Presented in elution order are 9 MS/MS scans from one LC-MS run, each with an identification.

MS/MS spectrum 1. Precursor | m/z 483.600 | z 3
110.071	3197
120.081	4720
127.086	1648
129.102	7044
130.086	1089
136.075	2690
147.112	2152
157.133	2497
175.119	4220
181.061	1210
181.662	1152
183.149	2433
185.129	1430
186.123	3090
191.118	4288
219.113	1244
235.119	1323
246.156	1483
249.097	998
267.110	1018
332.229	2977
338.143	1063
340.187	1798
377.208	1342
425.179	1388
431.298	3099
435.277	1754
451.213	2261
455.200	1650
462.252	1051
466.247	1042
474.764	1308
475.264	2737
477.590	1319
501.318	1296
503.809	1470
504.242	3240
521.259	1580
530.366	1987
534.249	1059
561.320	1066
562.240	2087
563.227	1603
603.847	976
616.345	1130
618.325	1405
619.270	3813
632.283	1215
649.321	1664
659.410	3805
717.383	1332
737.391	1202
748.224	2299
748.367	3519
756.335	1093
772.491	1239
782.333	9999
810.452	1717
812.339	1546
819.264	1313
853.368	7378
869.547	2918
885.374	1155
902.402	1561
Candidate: QNAEHPIEVVGKK
Confidence in the match: very high, 99%
Next best: none
Mods: none
Protein's organism: Mycobacterium tuberculosis
Observed mass: 1447.778 Da
Annotated peaks: 129.102 [y1-18], 659.410 [y6], 110.071 [imm(H)], 431.298 [y4], 332.229 [y3], 869.547 [y8], 451.213 [b8-18(2+)], 147.112 [y1], 562.240 [b5-18], 530.366 [y5], 340.187 [internal-PIE], 435.277 [y8(2+)], 563.227 [b5-17], 902.402 [b8-17], 503.809 [y9(2+)], 425.179 [b4-18], 772.491 [y7], 130.086 [y1-17], 338.143 [internal-AEH], 603.847 [y11(2+)]

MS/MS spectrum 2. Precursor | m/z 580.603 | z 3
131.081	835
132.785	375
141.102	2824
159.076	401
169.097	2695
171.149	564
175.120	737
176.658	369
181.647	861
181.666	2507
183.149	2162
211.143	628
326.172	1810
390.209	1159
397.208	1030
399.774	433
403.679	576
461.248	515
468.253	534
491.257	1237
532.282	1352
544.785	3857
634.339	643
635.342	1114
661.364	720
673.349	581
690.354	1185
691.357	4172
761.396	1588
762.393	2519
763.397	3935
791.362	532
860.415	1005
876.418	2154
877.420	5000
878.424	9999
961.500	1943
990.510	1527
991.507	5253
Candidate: SAPAAHDENADGITGGTR
Confidence in the match: high, 90%
Next best: none
Mods: none
Protein's organism: Mycobacterium tuberculosis
Observed mass: 1738.787 Da
Annotated peaks: 491.257 [y5], 390.209 [y4], 131.081 [a2], 175.120 [y1], 661.364 [y7], 791.362 [y16(2+)], 159.076 [b2]
Another precursor seems to contribute: APIDAGTAASQR [z=2] - 169.097 [b2], 397.208 [b4], 461.248 [y4], 532.282 [y5], 690.354 [y7], 761.396 [y8], 876.418 [y9]

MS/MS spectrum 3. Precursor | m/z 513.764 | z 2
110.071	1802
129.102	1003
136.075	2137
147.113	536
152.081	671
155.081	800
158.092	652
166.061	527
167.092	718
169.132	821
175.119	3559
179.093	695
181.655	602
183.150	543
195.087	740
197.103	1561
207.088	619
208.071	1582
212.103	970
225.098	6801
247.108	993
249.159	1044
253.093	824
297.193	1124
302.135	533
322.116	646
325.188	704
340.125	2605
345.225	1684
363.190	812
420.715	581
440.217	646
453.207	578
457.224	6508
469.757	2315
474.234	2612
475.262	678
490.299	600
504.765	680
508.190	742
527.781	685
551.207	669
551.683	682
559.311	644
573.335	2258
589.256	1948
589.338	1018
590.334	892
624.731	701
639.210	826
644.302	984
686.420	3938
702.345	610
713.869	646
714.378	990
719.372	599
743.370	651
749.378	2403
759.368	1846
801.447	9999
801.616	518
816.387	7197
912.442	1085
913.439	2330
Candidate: LPGGIDSPDR
Confidence in the match: very high, 99%
Next best: none
Mods: none
Protein's organism: Mycobacterium tuberculosis
Observed mass: 1025.513 Da
Annotated peaks: 816.387 [y8], 457.224 [y9(2+)], 175.119 [y1], 474.234 [y4], 913.439 [y9], 589.256 [y5], 759.368 [y7], 297.193 [a4], 212.103 [internal-PGG], 325.188 [b4], 504.765 [parent-18(2+)], 158.092 [y1-17], 440.217 [internal-PGGID], 702.345 [y6], 719.372 [b8-18], 183.150 [a2]
Another precursor seems to contribute: SHDLVEGIR [z=2] - 225.098 [b2], 340.125 [b3], 345.225 [y3], 453.207 [b4], 573.335 [y5], 686.420 [y6], 801.447 [y7]

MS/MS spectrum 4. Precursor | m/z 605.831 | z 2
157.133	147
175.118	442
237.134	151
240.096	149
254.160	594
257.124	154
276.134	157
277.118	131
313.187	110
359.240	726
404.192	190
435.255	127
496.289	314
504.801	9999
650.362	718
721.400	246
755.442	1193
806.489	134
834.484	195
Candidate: SDPRPALDAIR
Confidence in the match: high, 90%
Next best: none
Mods: none
Protein's organism: Mycobacterium tuberculosis
Observed mass: 1209.647 Da
Annotated peaks: 504.801 [y9(2+)], 755.442 [y7], 359.240 [y3], 650.362 [internal-PRPALD], 254.160 [internal-PR], 175.118 [y1], 496.289 [y9-17(2+)]

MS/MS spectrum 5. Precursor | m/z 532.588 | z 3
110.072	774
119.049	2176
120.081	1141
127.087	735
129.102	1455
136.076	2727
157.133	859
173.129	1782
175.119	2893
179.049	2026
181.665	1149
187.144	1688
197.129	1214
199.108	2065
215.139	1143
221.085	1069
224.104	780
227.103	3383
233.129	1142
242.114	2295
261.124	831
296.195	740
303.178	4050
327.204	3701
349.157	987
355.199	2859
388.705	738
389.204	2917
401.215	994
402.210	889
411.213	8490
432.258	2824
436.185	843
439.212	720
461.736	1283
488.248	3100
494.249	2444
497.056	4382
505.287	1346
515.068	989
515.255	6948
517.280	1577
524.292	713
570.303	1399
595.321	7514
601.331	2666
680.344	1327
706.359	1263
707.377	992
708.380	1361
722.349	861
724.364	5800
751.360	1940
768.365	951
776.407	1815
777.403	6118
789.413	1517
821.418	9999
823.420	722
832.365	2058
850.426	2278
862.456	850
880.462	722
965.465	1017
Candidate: RGELGGM(ox)DYLSPER
Confidence in the match: high, 90%
Next best: none
Mods: oxidation on M7
Protein's organism: Mycobacterium tuberculosis
Observed mass: 1594.742 Da
Annotated peaks: 488.248 [y4], 175.119 [y1], 136.076 [imm(Y)], 601.331 [y5], 832.365 [b8], 570.303 [b6], 401.215 [y3], 768.365 [b8-64]

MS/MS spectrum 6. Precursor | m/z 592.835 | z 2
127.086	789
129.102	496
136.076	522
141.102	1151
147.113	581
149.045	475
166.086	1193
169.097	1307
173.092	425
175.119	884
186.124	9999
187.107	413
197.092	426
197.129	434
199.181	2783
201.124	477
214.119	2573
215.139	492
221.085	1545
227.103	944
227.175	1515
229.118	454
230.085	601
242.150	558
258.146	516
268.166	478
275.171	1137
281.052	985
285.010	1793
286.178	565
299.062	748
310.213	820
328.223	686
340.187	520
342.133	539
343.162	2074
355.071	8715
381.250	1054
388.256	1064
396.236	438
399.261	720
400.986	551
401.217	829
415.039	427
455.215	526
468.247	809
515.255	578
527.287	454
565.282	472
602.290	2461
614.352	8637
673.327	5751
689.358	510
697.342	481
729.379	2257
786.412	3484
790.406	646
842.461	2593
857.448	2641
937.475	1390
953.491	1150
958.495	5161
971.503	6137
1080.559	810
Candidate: LLTAIASNPER
Confidence in the match: very high, 99%
Next best: none
Mods: none
Protein's organism: Mycobacterium tuberculosis
Observed mass: 1183.655 Da
Annotated peaks: 673.327 [y6], 958.495 [y9], 786.412 [y7], 199.181 [a2], 857.448 [y8], 602.290 [y5], 227.175 [b2], 381.250 [b4-18], 175.119 [y1], 401.217 [y3], 310.213 [b3-18], 399.261 [b4], 328.223 [b3], 515.255 [y4], 286.178 [internal-LTA], 268.166 [internal-LTA-18], 527.287 [y10-18(2+)]

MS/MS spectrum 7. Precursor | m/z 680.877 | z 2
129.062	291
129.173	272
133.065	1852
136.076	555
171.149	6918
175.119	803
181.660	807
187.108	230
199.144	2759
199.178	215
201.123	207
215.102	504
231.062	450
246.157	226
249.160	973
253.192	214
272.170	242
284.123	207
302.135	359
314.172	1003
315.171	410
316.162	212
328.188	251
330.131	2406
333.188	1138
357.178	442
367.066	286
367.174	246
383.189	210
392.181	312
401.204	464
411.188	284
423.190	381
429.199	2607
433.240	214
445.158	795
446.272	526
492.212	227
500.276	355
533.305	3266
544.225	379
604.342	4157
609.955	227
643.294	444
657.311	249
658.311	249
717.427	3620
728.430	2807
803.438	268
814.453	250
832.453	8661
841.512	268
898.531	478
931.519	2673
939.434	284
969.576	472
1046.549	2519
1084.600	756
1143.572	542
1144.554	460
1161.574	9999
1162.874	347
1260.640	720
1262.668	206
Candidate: LYDAGIPVVASGAK
Confidence in the match: high, 90%
Next best: none
Mods: none
Protein's organism: Mycobacterium tuberculosis
Observed mass: 1359.739 Da
Annotated peaks: 728.430 [y8], 249.160 [a2], 1084.600 [y12], 136.076 [imm(Y)], 898.531 [y10], 969.576 [y11], 392.181 [b3], 841.512 [y9], 433.240 [y5], 201.123 [y2-17]
Another precursor seems to contribute: VVDDVDLASISAR [z=2] - 175.119 [y1], 199.144 [b2], 246.157 [y2], 314.172 [b3], 333.188 [y3], 429.199 [b4], 446.272 [y4], 533.305 [y5], 604.342 [y6], 643.294 [b6], 717.427 [y7], 832.453 [y8], 931.519 [y9], 1046.549 [y10], 1161.574 [y11], 1260.640 [y12]

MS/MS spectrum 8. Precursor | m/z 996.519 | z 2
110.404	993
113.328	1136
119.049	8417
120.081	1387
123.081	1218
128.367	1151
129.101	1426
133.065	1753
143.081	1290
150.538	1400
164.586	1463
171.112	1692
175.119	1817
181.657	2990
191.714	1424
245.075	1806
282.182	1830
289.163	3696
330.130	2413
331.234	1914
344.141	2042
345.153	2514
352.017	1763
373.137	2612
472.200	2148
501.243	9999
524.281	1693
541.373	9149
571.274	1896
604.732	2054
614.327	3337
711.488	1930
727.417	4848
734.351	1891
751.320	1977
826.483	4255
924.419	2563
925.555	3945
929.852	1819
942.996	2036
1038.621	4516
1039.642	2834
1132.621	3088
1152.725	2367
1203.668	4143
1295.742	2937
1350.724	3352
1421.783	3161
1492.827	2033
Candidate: GADEVVAFAEEYGLPIAIK
Confidence in the match: very high, 99%
Next best: none
Mods: none
Protein's organism: Mycobacterium tuberculosis
Observed mass: 1991.023 Da
Annotated peaks: 541.373 [y5], 1203.668 [y11], 1350.724 [y12], 1421.783 [y13], 1132.621 [y10], 373.137 [b4], 330.130 [internal-AEE], 472.200 [b5], 711.488 [y7], 331.234 [y3], 571.274 [b6], 282.182 [internal-PIA], 129.101 [y1-18], 120.081 [imm(F)]

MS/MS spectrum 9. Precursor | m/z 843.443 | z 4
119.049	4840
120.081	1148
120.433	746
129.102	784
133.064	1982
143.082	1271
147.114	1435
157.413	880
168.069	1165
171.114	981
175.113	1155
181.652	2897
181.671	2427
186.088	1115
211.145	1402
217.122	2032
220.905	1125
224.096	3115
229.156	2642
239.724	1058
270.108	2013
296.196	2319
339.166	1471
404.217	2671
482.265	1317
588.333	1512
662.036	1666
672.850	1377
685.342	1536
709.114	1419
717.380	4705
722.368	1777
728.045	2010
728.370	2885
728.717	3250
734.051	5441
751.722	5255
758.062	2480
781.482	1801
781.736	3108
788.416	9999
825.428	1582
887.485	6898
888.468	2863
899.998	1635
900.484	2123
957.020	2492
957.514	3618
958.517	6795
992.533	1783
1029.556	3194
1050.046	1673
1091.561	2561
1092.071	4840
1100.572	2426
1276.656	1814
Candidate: IPVVSTLAPDADGVVHNINADTAAAAVAEALGAEK
Confidence in the match: high, 90%
Next best: none
Mods: none
Protein's organism: Mycobacterium tuberculosis
Observed mass: 3369.743 Da
Annotated peaks: 788.416 [y8], 887.485 [y9], 958.517 [y10], 1092.071 [b22-17(2+)], 717.380 [y7], 957.514 [b19(2+)+i], 1029.556 [y11], 404.217 [y4], 1091.561 [b22-18(2+)], 957.020 [b19(2+)], 1100.572 [b22(2+)], 296.196 [internal-PVV], 781.482 [b8], 992.533 [b20(2+)], 1050.046 [b21(2+)], 899.998 [b18(2+)], 685.342 [y15-18(2+)], 588.333 [y6], 147.114 [y1], 211.145 [b2], 143.082 [internal-AA], 186.088 [internal-NA], 171.114 [internal-AV], 129.102 [y1-18]

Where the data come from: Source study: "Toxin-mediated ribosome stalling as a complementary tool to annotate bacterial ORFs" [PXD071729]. Organism of origin: Mycobacterium tuberculosis H37Rv. Enzyme used for proteolysis: trypsin. Spectra from Orbitrap Eclipse.